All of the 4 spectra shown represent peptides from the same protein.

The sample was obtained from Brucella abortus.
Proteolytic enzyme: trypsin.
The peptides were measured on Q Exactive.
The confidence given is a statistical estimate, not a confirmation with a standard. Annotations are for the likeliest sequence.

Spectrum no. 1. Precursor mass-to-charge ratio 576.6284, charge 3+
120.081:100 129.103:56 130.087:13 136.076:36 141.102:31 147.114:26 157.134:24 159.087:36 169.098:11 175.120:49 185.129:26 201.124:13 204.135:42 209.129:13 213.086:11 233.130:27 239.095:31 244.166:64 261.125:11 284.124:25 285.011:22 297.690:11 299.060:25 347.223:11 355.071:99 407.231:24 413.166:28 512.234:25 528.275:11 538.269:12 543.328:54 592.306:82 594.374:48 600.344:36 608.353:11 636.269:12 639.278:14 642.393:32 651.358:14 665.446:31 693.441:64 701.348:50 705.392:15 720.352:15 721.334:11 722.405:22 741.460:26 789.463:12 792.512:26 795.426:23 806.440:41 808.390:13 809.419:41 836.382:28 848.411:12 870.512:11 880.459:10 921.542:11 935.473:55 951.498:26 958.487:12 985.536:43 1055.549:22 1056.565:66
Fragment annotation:
mz,ion
120.081,Imm-F
129.103,y1-H2O
130.087,y1-NH3
136.076,Imm-Y
147.114,y1
244.166,y2
261.125,y4-NH3^2
407.231,y3
538.269,y4
651.358,y5
701.348,b6
722.405,y6
809.419,y7
848.411,b7
880.459,y8
Top hit: KLSDQEFASALMYPK (high)

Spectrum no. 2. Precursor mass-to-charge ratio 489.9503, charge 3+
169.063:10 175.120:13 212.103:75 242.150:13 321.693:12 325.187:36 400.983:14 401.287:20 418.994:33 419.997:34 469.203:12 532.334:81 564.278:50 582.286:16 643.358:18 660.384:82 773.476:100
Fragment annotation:
mz,ion
169.063,b2-H2O
175.120,y1
212.103,internal PN
242.150,internal LQ
325.187,internal PNL
401.287,y3
469.203,b5
532.334,y4
564.278,b6-H2O
582.286,b6
643.358,y5-NH3
660.384,y5
773.476,y6
Top hit: EGAPNLLLQMLLR (high)

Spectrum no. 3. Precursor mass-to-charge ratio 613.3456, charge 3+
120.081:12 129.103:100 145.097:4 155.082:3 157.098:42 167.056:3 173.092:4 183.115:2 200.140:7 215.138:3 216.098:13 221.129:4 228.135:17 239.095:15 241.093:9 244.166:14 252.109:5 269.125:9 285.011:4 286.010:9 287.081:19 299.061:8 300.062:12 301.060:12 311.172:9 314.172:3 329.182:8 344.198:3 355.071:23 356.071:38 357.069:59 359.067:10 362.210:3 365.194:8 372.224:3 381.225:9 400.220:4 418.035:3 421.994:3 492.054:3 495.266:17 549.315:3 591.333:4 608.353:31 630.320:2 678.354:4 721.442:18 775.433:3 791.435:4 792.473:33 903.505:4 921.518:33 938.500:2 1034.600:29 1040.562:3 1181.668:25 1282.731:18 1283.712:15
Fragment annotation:
mz,ion
120.081,Imm-F
129.103,a2
145.097,internal AT-CO
155.082,internal AT-H2O
157.098,b2
173.092,internal AT
200.140,a3
215.138,internal LT
216.098,internal TN
228.135,b3
244.166,y2
252.109,internal NH
311.172,b4-H2O
314.172,internal LEA
329.182,b4
344.198,internal LTF-H2O
362.210,internal LTF
365.194,internal INH
381.225,y3
400.220,internal ATNL
495.266,y4
591.333,y10^2
608.353,y5
721.442,y6
792.473,y7
903.505,y8-H2O
921.518,y8
1034.600,y9
1181.668,y10
1282.731,y11
Top hit: GVATNLTFLEAIINHPK (high)

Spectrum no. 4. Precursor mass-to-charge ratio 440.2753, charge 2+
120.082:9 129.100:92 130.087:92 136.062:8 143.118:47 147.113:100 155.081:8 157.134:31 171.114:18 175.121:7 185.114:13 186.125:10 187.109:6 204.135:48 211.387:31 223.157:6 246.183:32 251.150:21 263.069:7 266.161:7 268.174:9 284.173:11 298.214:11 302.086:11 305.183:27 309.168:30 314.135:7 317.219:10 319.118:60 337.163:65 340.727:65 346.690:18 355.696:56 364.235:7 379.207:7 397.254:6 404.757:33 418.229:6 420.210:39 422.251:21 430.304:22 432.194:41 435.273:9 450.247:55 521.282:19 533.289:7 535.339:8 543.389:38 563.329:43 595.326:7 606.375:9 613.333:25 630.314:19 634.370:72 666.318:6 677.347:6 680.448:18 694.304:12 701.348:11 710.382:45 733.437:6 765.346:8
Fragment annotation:
mz,ion
130.087,y1-NH3
143.118,internal AV-CO
147.113,y1
171.114,internal AV
223.157,internal HI-CO
246.183,y2
251.150,internal HI
298.214,internal IIA
309.168,a4
317.219,y3
337.163,b4
340.727,y6^2
364.235,internal HII
404.757,y8^2
422.251,a5
430.304,y4
435.273,internal AHII
450.247,b5
535.339,a6
543.389,y5
563.329,b6
606.375,a7
634.370,b7
680.448,y6
733.437,b8
Top hit: AGAHIIAVK (high)

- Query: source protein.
  Pyruvate carboxylase (pyc, Q57BA2).

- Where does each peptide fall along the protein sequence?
  GVATNLTFLEAIINHPK (435-451), EGAPNLLLQMLLR (614-626), AGAHIIAVK (715-723), KLSDQEFASALMYPK (980-994).

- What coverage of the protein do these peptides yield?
  Residues covered: 54; residues in the protein: 1158; coverage: 5%.